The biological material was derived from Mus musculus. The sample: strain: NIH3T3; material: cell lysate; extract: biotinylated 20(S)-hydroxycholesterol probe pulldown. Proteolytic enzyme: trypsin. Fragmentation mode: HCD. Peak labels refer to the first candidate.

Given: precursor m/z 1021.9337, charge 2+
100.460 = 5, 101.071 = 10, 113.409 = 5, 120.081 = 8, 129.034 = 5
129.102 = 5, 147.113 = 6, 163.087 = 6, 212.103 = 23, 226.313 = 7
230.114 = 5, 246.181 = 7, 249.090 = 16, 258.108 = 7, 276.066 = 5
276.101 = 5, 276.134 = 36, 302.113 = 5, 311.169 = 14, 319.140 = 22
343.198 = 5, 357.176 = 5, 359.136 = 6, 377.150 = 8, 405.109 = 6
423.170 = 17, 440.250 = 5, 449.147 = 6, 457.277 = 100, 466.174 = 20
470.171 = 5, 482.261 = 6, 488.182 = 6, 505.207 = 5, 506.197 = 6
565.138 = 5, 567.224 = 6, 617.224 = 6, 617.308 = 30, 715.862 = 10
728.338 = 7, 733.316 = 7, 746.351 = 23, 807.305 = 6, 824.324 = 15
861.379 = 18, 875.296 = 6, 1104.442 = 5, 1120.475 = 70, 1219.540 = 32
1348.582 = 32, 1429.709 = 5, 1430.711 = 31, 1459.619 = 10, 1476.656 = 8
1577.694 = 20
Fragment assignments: y1 +K at 147.113, y2 +V at 246.181, y4 +PN at 457.277, y5 +C[+57.0215] at 617.308, y6 +E at 746.351, y7 +D at 861.379, y9 +VC[+57.0215] at 1120.475, y10 +V at 1219.540, y11 +E at 1348.582, y12 +Q at 1476.656, y13 +T at 1577.694, b2 +[+43.0058]-FQ at 319.140, b3 +M[+15.9949] at 466.174, b4 +T at 567.224, b6 +QE at 824.324, y1-H2O at 129.102, y3-NH3 at 343.198, y4-NH3 at 440.250, y6-H2O at 728.338, y12-NH3 at 1459.619, b2-NH3 at 302.113, b3-NH3 at 449.147, b6-NH3 at 807.305, a1 at 163.087, int. PN at 212.103, int. TQ at 230.114, int. M[+15.9949]T at 249.090, int. QE at 258.108, int. C[+57.0215]D at 276.066, int. QM[+15.9949] at 276.101, int. PNV at 311.169, int. QEV at 357.176, int. QM[+15.9949]T-H2O at 359.136, int. QM[+15.9949]T at 377.150, int. C[+57.0215]DE at 405.109, int. QM[+15.9949]TQ at 505.207, int. C[+57.0215]DEC[+57.0215] at 565.138, imm Q at 101.071, imm F at 120.081
Best hit: [+43.0058]-FQM[+15.9949]TQEVVC[+57.0215]DEC[+57.0215]PNVK (moderate)
Measured neutral mass: 2041.853 Da